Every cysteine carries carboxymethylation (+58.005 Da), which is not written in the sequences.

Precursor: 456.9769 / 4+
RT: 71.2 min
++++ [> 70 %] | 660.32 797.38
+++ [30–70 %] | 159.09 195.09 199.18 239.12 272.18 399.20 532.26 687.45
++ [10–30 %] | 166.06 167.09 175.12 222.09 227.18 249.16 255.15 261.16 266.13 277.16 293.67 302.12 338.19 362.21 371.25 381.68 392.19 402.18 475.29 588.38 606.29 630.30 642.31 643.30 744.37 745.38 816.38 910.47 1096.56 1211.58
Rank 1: VTHYLDWIHQCVPR [0.99]
Elemental formula: C83H121N23O22S
Monoisotopic mass: 1823.8777 Da
Mass error: +0.4 ppm
Precursor neutral mass: 1823.878 Da
Order not shown by the fragments: V1-H3, Y4-L5
Fragment assignments:
* 797.38 = y6
* 660.32 = y5
* 239.12 = internal TH
* 399.20 = y6^2
* 272.18 = y2
* 532.26 = y4
* 159.09 = Imm-W
* 402.18 = internal THY
* 910.47 = y7
* 255.15 = y2-17
* 175.12 = y1
* 643.30 = y5-17
* 392.19 = internal YLD
* 249.16 = internal YL-28
* 1211.58 = y9
* 338.19 = b3
* 606.29 = y9^2
* 371.25 = y3
* 744.37 = y11^2
* 1096.56 = y8
* 302.12 = internal DW
* 266.13 = internal HQ
* 277.16 = internal YL

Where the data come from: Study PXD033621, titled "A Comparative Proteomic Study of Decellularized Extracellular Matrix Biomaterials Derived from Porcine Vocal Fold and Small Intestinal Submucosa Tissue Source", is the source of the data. The sample analysed here came from Sus scrofa. Proteins were proteolysed with trypsin. The experiment used Orbitrap Fusion as its mass spectrometer.